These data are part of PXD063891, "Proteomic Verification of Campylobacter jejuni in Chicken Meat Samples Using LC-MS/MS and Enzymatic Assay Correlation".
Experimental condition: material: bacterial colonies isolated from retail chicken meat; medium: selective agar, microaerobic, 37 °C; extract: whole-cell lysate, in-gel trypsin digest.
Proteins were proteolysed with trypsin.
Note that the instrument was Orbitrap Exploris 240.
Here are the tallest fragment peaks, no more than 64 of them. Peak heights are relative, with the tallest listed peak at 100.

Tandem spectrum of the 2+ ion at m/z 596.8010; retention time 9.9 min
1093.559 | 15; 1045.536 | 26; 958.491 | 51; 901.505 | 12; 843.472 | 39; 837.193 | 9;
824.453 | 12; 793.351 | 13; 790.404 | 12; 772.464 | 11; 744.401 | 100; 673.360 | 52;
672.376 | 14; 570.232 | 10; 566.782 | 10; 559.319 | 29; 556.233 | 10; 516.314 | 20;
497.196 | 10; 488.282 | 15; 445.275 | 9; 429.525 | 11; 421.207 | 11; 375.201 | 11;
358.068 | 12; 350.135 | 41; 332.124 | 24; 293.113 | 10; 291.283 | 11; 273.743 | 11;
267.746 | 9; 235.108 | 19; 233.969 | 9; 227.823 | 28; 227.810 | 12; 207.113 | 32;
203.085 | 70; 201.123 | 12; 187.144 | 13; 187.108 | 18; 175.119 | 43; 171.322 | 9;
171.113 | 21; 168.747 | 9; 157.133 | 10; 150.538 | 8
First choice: FSDVANAIAER (secure, 99%)
Elemental formula: C51H81N15O18
Calculated monoisotopic mass: 1191.5884 Da
Explained intensity: 53%
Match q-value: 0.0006
Neutral mass: 1191.587 Da
Order not shown by the fragments: A9-E10
Interpreted peaks:
1093.559 | 15 <?>; 1045.536 | 26 <y10>; 958.491 | 51 <y9>; 901.505 | 12 <?>; 843.472 | 39 <y8>; 837.193 | 9 <?>;
824.453 | 12 <?>; 793.351 | 13 <?>; 790.404 | 12 <?>; 772.464 | 11 <?>; 744.401 | 100 <y7>; 673.360 | 52 <y6>;
672.376 | 14 <?>; 570.232 | 10 <?>; 566.782 | 10 <?>; 559.319 | 29 <y5>; 556.233 | 10 <?>; 516.314 | 20 <?>;
497.196 | 10 <?>; 488.282 | 15 <y4>; 445.275 | 9 <?>; 429.525 | 11 <?>; 421.207 | 11 <?>; 375.201 | 11 <y3>;
358.068 | 12 <?>; 350.135 | 41 <b3>; 332.124 | 24 <b3-H2O>; 293.113 | 10 <?>; 291.283 | 11 <?>; 273.743 | 11 <?>;
267.746 | 9 <?>; 235.108 | 19 <b2>; 233.969 | 9 <?>; 227.823 | 28 <?>; 227.810 | 12 <?>; 207.113 | 32 <a2>;
203.085 | 70 <?>; 201.123 | 12 <?>; 187.144 | 13 <?>; 187.108 | 18 <?>; 175.119 | 43 <y1>; 171.322 | 9 <?>;
171.113 | 21 <int. VA>; 168.747 | 9 <?>; 157.133 | 10 <?>; 150.538 | 8 <?>